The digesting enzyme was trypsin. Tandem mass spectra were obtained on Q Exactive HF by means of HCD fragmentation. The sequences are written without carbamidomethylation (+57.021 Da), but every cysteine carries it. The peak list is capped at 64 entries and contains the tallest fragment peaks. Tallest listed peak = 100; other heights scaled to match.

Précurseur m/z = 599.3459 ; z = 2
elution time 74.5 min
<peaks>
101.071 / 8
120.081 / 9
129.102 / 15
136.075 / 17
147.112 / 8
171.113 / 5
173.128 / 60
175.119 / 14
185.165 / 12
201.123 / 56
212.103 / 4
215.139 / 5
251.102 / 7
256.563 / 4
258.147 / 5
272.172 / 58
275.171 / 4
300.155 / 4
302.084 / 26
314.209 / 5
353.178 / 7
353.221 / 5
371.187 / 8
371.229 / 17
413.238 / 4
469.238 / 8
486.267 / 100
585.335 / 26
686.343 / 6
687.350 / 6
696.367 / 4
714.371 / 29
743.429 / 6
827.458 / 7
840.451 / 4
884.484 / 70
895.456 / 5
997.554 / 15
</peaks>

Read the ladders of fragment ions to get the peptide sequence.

The precursor, m/z 599.3459 with charge state 2+, has neutral mass 1196.677 Da.

y ladder, read from the C-terminal end, beginning with water plus a proton (19.018):
y1 147.112: +128.094 = K
y2 275.171: +128.059 = Q
y4 486.267: +211.096 = tentatively N + P, order unknown
y5 585.335: +99.068 = V
y6 714.371: +129.036 = E
y7 827.458: +113.087 = L/I
y8 884.484: +57.026 = G
MH+ - last y ion: 313.20 = unidentified residues

Series: b; read from: N-terminus; start: a proton (1.007):
b2 201.123: +200.116 = tentatively L/I + S, or T + V, order unknown
b3 314.209: +113.086 = L/I
b4 371.229: +57.020 = G

Result: (200.116 Da)LGLEV(211.096 Da)QK, incomplete where a mass is shown. Mass does not tell L from I, so L stands for either.

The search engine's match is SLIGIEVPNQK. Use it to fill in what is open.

- SL: calculated 200.116, observed 200.116
- PN: calculated 211.096, observed 211.096
The peptide's calculated mass is 1196.676 Da.

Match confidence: 0.99
Assignments: 101.071 -> immonium Q, 129.102 -> y1-H2O+, 147.112 -> y1+, 171.113 -> int IG, 173.128 -> a2+, 201.123 -> b2+, 212.103 -> int PN, 258.147 -> y2-NH3+, 275.171 -> y2+, 300.155 -> int GIE, 314.209 -> b3+, 353.221 -> b4-H2O+, 371.229 -> b4+, 413.238 -> int IGIE, 469.238 -> y4-NH3+, 486.267 -> y4+, 585.335 -> y5+, 696.367 -> y6-H2O+, 714.371 -> y6+, 827.458 -> y7+, 884.484 -> y8+